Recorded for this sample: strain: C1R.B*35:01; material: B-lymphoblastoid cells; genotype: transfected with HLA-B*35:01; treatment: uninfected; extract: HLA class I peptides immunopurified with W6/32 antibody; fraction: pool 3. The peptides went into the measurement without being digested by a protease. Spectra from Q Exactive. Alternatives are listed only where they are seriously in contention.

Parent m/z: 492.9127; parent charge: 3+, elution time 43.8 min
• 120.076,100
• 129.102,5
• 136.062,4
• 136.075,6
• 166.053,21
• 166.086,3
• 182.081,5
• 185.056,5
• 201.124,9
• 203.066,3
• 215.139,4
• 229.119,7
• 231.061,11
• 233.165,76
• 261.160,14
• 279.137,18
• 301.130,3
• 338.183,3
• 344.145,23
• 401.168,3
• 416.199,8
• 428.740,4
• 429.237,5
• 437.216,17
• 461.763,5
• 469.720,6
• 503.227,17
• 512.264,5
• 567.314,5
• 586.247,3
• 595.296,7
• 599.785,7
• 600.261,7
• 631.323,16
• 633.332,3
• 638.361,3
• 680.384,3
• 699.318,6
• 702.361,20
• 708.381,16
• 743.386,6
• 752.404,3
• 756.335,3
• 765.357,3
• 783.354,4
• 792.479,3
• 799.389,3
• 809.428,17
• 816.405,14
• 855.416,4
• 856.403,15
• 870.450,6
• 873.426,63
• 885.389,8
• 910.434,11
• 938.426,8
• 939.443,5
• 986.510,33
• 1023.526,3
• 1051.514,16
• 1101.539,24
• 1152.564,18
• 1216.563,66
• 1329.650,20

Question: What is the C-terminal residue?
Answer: Methionine, symbol M.

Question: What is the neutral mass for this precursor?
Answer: 1475.716 Da = 3 × (m/z − 1.00728).

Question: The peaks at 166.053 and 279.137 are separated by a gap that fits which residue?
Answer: The spacing of 113.084 matches leucine or isoleucine (L/I), whose residue mass is 113.084.

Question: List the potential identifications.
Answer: FLDDLGNAKSHLM[Oxidation]
Estimated probability: 99%

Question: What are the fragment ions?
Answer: 233.165 [a2], 1216.563 [y11], 873.426 [y8], 986.510 [y9], 1101.539 [y10], 344.145 [internal-LDD], 166.053 [y1], 1329.650 [y12], 702.361 [y6], 1152.564 [y11-CH4SO], 279.137 [y2], 809.428 [y8-CH4SO], 503.227 [y4], 437.216 [y8++], 631.323 [y5], 856.403 [y8-NH3], 261.160 [b2], 816.405 [y7], 231.061 [internal-DD], 201.124 [internal-LD-CO], 416.199 [y3], 229.119 [internal-LD], 855.416 [y8-H2O], 215.139 [y2-CH4SO], 203.066 [internal-DD-CO], 401.168 [internal-DDLG], 752.404 [y7-CH4SO], 338.183 [internal-SHL], 638.361 [y6-CH4SO]

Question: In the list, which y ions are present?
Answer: y1, y2, y3, y4, y5, y6, y7, y8, y9, y10, y11 and y12.

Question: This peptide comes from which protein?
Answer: BAG family molecular chaperone regulator 2 (BAG2, O95816), residues 124 to 136.

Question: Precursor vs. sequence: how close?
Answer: Theory gives m/z 492.9099; the error is then +5.7 ppm.